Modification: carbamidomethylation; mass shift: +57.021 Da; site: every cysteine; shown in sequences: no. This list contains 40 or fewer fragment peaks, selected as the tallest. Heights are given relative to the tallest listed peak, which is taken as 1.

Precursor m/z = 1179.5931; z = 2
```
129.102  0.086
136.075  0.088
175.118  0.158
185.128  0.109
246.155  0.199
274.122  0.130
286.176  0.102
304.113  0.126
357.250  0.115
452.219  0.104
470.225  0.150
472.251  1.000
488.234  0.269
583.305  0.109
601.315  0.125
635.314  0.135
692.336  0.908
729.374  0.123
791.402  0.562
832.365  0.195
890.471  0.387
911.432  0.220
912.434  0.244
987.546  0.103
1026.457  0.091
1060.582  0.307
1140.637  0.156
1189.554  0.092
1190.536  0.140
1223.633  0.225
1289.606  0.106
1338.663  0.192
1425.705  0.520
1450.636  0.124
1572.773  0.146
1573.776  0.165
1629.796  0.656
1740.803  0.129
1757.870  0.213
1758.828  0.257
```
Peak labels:
Y immonium 136.08
y1 175.12
b2 185.13
y2 246.16
b3 286.18
int TSD 304.11
b5-H2O 470.23
y4 472.25
b5 488.23
b6-H2O 583.31
b6 601.32
y5 635.31
y6 692.34
b7 729.37
y7 791.40
y8 890.47
y10 1060.58
y11 1223.63
y12 1338.66
y13 1425.71
y14 1572.77
y14 isotope 1573.78
y15 1629.80
y16-NH3 1740.80
y16 1757.87
Peptide: ALTSDLQGFSDYGLVVGYPEAR (90%)
Modified residues: none
Elemental formula: C106H160N26O35
Error: +7.5 ppm
Explained intensity: 77%
Observed mass: 2357.172 Da

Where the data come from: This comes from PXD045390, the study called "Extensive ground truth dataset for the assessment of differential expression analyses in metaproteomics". Enzymatic digestion was performed using trypsin. For these measurements the instrument was Orbitrap Exploris 480 and fragmentation was done by HCD.